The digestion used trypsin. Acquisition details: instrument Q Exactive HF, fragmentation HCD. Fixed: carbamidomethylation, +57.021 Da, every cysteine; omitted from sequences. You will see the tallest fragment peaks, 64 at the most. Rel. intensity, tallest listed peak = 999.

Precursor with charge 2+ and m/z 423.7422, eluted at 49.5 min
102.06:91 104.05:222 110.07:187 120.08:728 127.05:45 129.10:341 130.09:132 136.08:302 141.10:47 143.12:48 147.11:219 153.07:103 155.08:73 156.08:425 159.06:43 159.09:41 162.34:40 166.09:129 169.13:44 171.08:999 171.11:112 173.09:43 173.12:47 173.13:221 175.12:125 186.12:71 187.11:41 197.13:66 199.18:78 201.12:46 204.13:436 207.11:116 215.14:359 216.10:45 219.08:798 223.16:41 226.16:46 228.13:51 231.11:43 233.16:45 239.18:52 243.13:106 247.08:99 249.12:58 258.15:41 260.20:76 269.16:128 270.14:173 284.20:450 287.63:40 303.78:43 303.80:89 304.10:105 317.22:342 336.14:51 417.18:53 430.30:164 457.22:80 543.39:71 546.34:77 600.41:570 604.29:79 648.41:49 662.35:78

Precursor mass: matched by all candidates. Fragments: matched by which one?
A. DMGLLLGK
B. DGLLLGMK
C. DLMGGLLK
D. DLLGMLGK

Select A (DMGLLLGK). b and y ions matched: 9 for A, 1 for B, 4 for C and 3 for D.

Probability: 99%
Peak identities:
a2: 219.08
y6: 600.41
internal GLL: 284.20
y2: 204.13
y3: 317.22
y1-H2O: 129.10
immonium M: 104.05
y1: 147.11
y4: 430.30
y1-NH3: 130.09
b3: 304.10
b2: 247.08
y5: 543.39
y2-H2O: 186.12
b4: 417.18
y2-NH3: 187.11